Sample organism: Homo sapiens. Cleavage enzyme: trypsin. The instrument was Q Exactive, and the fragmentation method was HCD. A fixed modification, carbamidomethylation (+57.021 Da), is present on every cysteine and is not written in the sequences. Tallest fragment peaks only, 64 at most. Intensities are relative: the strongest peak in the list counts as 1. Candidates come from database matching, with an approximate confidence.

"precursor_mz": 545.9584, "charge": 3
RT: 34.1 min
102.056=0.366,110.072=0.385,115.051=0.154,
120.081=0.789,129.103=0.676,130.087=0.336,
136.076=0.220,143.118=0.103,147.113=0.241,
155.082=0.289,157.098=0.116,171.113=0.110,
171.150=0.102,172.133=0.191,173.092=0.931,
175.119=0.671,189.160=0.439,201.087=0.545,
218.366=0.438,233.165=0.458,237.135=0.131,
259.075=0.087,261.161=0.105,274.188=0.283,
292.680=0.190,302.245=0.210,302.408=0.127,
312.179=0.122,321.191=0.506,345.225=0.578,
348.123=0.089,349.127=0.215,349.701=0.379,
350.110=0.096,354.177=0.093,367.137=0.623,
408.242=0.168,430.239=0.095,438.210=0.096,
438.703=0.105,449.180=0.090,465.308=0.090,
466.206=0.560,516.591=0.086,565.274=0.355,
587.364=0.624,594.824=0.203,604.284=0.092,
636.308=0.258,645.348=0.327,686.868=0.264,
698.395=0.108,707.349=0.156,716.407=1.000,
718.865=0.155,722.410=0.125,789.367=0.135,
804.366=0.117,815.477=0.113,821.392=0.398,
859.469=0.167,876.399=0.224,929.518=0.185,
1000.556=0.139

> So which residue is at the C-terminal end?
R (arginine).

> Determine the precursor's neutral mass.
Computed: 1634.853 Da. Method: (m/z − 1.00728) × 3.

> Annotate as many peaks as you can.
- imm E, 102.056
- imm H, 110.072
- internal GG, 115.051
- internal GV-CO, 129.103
- internal VA-CO, 143.118
- internal GV, 157.098
- internal VA, 171.113
- y1, 175.119
- internal HV, 237.135
- y2, 274.188
- y3, 345.225
- b3-H2O, 349.127
- y5-H2O++, 349.701
- b3-NH3, 350.110
- b7++, 354.177
- b3, 367.137
- y6++, 408.242
- a4, 438.210
- b4-NH3, 449.180
- b4, 466.206
- b5, 565.274
- y4, 587.364
- b6, 636.308
- y5-H2O, 698.395
- b7, 707.349
- y5, 716.407
- b9-NH3, 804.366
- y6, 815.477
- b9, 821.392
- y8, 929.518
- y9, 1000.556

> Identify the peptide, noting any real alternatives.
  DNHVVAAGGVEK(gg)AVR - high, 99%